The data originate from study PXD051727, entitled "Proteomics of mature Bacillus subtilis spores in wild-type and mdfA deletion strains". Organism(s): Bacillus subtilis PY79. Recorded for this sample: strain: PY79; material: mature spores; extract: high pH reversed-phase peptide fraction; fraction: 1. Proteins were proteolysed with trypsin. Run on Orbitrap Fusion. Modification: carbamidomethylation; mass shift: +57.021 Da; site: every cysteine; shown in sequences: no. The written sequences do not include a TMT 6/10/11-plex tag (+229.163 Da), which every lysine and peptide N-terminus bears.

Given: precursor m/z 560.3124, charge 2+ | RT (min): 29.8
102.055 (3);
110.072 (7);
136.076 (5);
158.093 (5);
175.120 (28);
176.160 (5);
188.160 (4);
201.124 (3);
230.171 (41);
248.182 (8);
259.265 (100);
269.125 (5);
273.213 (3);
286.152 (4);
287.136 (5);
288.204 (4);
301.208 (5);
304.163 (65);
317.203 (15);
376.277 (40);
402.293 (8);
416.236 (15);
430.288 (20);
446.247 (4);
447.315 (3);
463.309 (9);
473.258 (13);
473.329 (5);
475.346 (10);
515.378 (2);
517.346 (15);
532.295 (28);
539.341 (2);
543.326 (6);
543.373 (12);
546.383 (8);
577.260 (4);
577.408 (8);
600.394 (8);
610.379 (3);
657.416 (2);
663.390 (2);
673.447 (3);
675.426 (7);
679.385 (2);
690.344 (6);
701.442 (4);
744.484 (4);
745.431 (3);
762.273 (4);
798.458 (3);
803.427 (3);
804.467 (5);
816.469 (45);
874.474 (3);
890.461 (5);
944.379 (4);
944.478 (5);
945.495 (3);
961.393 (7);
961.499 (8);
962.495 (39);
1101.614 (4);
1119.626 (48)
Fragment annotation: y1 +R (175.120) | y2 +E (304.163) | y5 +GTD (577.260) | y6 +I (690.344) | y7 +I (803.427) | b1 +S (317.203) | b2 +I (430.288) | b3 +I (543.373) | b4 +G (600.394) | b5 +T (701.442) | b6 +D (816.469) | y1-NH3 (158.093) | y2-H2O (286.152) | y2-NH3 (287.136) | b6-H2O (798.458) | a2 (402.293) | a3 (515.378) | a5 (673.447) | precursor (1119.626) | imm. E (102.055) | cleaved tag (230.171)
Putative peptide: SIIGTDER
Probability correct: 99%
Mods: only the fixed ones
Chemical formula: C44[13C]4H83N12[15N]O17
Error: -2.9 ppm
Bonds covered: 7 of 7
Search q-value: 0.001
Protein's organism: Bacillus subtilis
Neutral mass: 1118.610 Da
Termini: one end was not made by the enzyme